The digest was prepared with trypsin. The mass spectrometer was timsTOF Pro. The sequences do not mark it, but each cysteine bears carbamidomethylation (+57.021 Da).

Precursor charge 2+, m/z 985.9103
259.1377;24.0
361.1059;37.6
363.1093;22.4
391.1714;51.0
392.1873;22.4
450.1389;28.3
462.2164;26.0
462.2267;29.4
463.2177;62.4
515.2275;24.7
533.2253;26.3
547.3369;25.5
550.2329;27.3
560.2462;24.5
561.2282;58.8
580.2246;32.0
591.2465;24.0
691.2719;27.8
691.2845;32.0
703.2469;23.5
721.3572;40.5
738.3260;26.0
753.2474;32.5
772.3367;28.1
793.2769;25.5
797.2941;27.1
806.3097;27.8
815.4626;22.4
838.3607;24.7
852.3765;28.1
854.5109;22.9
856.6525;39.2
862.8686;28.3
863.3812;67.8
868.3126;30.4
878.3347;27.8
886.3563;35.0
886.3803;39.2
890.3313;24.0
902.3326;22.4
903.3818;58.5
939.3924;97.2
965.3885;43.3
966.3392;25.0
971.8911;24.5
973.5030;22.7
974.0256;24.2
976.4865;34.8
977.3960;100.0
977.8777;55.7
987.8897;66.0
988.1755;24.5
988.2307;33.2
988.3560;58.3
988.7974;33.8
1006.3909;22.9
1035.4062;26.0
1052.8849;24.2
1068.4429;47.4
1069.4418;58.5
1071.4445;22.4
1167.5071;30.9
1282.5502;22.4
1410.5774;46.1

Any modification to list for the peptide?
No modification to report.

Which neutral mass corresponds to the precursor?
1969.806 Da, the result of (m/z minus 1.00728) times 2.

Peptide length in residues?
The peptide is 17 residues long.

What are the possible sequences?
1. MDNSLENVESNFEADEK | near certain

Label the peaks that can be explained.
977.3960,prec-NH3^2+
939.3924,y8
561.2282,b5
903.3818,b8
1069.4418,y9 M+1
1068.4429,y9
1410.5774,y12
886.3563,b8-NH3
1167.5071,y10
862.8686,y15^2+
852.3765,y7
462.2164,y4
738.3260,y6

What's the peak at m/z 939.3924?
The ion at m/z 939.3924 is y8, corresponding to the last 8 residues (SNFEADEK), charge 1+.

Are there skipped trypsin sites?
No, none.

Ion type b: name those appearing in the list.
b5 and b8.

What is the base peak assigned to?
m/z 977.3960 is prec-NH3^2+: the whole peptide after loss of ammonia.